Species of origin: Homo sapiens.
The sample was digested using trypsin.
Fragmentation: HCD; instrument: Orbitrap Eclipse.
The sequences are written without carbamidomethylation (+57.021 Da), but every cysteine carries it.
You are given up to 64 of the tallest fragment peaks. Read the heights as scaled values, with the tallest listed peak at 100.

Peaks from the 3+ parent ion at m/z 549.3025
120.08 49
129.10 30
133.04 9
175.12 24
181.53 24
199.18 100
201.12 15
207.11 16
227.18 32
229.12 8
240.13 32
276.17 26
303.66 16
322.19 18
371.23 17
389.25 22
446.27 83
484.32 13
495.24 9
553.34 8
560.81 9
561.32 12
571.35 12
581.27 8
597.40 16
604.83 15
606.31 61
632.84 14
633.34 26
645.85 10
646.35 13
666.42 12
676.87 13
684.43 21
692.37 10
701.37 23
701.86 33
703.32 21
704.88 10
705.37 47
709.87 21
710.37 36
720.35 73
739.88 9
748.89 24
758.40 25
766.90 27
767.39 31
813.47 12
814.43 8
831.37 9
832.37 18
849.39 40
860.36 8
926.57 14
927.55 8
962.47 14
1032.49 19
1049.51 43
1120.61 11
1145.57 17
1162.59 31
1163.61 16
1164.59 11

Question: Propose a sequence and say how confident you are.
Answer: LLEKLSLENCGLTR
P(correct): 0.99

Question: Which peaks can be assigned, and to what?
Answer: {"133.04": "imm(C(cam))", "175.12": "y1", "199.18": "a2", "201.12": "LS internal", "227.18": "b2", "276.17": "y2", "303.66": "y5(2+)", "371.23": "LEK internal", "389.25": "y3", "446.27": "y4", "484.32": "b4", "597.40": "b5", "606.31": "y5", "645.85": "y11(2+)", "646.35": "y11(2+) isotope", "666.42": "b6-18", "676.87": "b12-18(2+)", "684.43": "b6", "701.37": "y12-18(2+)", "701.86": "y12-17(2+)", "703.32": "y6-17", "710.37": "y12(2+)", "720.35": "y6", "758.40": "y13-17(2+)", "766.90": "y13(2+)", "831.37": "y7-18", "832.37": "y7-17", "849.39": "y7", "926.57": "b8", "962.47": "y8", "1032.49": "y9-17", "1049.51": "y9", "1145.57": "y10-17", "1162.59": "y10"}

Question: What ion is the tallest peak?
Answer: m/z 199.18 corresponds to a2, i.e. the first 2 residues (LL), charge 1+, minus CO.